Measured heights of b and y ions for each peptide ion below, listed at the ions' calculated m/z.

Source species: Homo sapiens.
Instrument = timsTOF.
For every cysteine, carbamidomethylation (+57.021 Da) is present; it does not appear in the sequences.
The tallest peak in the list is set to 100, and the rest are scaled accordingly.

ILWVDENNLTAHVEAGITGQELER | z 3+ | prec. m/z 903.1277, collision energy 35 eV
227.175 57 b2
413.255 93 b3
417.246 49 y3
512.323 91 b4
537.283 60 y10++
627.350 29 b5
651.338 49 y12++
674.347 31 y5
719.868 35 y13++
731.368 69 y6
753.391 18 b13++
755.386 100 y14++
756.393 82 b6
805.910 59 y15++
817.912 76 b14++
832.416 56 y7
853.431 62 b15++
862.452 78 y16++
870.436 43 b7
881.942 53 b16++
919.474 52 y17++
938.484 60 b17++
945.500 26 y8
976.495 34 y18++
989.007 45 b18++
1002.521 28 y9
1041.016 29 y19++
1073.559 45 y10
1081.547 35 b20++
1097.563 60 b9
1098.530 57 y20++
1146.069 65 b21++
1148.064 66 y21++
1198.610 31 b10
1202.601 48 y11
1202.611 40 b22++
1241.104 30 y22++
1267.132 24 b23++
1269.647 25 b11
1297.646 59 y23++
1301.670 19 y12

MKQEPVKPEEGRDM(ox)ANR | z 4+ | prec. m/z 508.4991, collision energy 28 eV
260.143 34 b2
357.186 36 b6++
360.199 17 y3
388.201 23 b3
389.685 14 y6++
482.717 31 y8++
507.234 35 y4
517.244 53 b4
547.238 54 y9++
595.765 93 y10++
598.803 41 b10++
614.297 25 b5
622.261 25 y5
659.812 34 y11++
709.346 38 y12++
713.365 72 b6
757.873 100 y13++

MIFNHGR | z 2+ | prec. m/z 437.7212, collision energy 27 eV
232.140 14 y2
245.132 23 b2
369.199 18 y3
483.242 22 y4
506.243 14 b4
630.311 100 y5
643.302 8 b5
743.395 31 y6

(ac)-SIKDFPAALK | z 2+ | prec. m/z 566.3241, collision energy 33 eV
331.234 19 y3
371.229 41 b3
402.271 26 y4
486.256 28 b4
646.392 100 y6
730.377 14 b6
801.414 34 b7
872.451 12 b8
985.535 12 b9
1002.598 11 y9